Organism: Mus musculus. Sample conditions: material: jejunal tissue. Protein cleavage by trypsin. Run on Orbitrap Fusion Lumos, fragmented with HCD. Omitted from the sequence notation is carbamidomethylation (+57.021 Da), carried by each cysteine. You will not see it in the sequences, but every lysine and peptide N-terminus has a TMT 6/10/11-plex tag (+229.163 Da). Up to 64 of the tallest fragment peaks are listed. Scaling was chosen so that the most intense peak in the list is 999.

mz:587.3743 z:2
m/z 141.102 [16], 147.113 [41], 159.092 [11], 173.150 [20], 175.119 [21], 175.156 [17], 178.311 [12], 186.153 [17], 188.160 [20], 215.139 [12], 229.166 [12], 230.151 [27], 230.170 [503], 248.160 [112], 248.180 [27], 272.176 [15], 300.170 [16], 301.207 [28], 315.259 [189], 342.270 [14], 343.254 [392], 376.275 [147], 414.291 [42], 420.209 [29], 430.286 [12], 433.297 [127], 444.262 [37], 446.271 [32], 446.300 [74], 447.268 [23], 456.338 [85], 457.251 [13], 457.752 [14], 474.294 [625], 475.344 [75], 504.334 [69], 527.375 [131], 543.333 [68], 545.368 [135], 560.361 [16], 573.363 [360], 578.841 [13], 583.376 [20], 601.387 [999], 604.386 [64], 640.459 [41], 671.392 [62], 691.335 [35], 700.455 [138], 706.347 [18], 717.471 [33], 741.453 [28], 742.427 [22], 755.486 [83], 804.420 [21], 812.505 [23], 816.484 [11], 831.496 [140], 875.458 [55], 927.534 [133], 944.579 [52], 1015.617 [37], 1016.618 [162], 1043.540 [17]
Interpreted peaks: 601.387 [y4]; 474.294 [b2]; 230.170 [cleaved tag]; 343.254 [b1]; 573.363 [b3]; 315.259 [a1]; 376.275 [y1]; 831.496 [y6]; 700.455 [y5]; 545.368 [a3]; 433.297 [y2]; 446.300 [a2]; 504.334 [y3]; 741.453 [b5]; 583.376 [y4-H2O]
Rank 1: LMVPAGK (0.99)
Modified residues: only the fixed ones
Elemental formula: C48[13C]8H98N10[15N]2O12S
Theoretical neutral mass: 1172.7357 Da
From protein: Dehydrogenase/reductase SDR family member 1 (Dhrs1, Q99L04)
Taxon: Mus musculus
Probable second peptide in the scan: ALEQANGELEVK [z=3] - 414.291 [b2]; 475.344 [y2]; 543.333 [b3]; 604.386 [y3]; 671.392 [b4]; 717.471 [y4]; 742.427 [b5]